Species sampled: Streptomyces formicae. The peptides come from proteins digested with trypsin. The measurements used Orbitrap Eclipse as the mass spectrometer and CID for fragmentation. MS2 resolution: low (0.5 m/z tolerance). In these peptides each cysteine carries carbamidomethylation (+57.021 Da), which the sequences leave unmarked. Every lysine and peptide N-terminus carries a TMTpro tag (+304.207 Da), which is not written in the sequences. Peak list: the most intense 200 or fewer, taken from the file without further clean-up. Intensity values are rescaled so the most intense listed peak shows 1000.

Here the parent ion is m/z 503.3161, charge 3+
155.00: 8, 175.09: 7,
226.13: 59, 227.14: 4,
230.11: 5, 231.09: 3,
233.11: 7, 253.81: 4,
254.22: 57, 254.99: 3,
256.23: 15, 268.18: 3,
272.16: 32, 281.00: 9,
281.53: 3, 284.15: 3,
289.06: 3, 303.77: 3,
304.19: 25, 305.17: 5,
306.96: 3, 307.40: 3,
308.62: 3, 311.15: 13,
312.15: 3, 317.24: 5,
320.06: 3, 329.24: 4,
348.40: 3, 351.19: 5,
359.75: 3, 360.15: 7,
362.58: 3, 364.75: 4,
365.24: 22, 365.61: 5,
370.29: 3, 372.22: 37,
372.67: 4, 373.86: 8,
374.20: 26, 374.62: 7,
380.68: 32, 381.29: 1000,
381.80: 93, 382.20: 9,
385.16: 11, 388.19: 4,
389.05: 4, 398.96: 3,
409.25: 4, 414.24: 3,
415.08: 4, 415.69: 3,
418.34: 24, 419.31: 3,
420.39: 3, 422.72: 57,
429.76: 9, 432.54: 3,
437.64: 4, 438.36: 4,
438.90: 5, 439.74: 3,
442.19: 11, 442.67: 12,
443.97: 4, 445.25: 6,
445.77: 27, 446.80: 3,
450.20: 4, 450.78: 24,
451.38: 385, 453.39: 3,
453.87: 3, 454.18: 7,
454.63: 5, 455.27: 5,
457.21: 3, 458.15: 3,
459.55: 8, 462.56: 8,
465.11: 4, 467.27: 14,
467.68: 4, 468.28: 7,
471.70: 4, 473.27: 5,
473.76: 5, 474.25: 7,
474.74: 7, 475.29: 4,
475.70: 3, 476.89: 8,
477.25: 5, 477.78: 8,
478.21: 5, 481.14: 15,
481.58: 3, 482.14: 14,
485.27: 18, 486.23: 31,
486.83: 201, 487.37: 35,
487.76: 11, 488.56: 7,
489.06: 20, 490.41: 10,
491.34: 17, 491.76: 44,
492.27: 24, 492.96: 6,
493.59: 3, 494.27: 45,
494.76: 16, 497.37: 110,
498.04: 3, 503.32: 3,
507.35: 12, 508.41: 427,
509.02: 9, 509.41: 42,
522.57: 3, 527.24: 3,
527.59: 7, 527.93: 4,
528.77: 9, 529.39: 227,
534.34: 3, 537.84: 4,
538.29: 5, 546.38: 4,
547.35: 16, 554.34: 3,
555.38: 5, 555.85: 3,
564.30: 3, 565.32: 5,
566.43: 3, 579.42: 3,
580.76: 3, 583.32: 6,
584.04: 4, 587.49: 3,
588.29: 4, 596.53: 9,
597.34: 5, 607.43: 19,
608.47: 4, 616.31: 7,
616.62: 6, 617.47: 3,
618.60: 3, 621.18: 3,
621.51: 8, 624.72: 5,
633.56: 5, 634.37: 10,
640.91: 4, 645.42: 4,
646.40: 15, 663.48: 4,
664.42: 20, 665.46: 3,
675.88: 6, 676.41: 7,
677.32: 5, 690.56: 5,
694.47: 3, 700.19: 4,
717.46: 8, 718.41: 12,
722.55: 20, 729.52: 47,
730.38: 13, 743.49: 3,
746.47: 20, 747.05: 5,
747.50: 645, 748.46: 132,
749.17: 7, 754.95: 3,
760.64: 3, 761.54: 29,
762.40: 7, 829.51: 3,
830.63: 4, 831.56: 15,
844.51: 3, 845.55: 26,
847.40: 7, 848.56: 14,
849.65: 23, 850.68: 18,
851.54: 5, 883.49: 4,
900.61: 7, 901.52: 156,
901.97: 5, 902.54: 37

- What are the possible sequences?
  {"LESLPGVGK": "99%"}

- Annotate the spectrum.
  {"365.24": "b4-H2O^2", "374.20": "b4^2", "381.29": "y5^2", "418.34": "b1", "419.31": "b1 M+1", "422.72": "b5^2", "451.38": "y1", "497.37": "precursor-H2O^3", "508.41": "y2", "529.39": "b2-H2O or b8^2", "729.52": "b4-H2O", "730.38": "b4-H2O M+1", "747.50": "b4", "748.46": "b4 M+1", "761.54": "y5", "762.40": "y5 M+1", "901.52": "b6"}

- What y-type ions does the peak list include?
  y1, y2 and y5.

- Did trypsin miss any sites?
  Count: 0.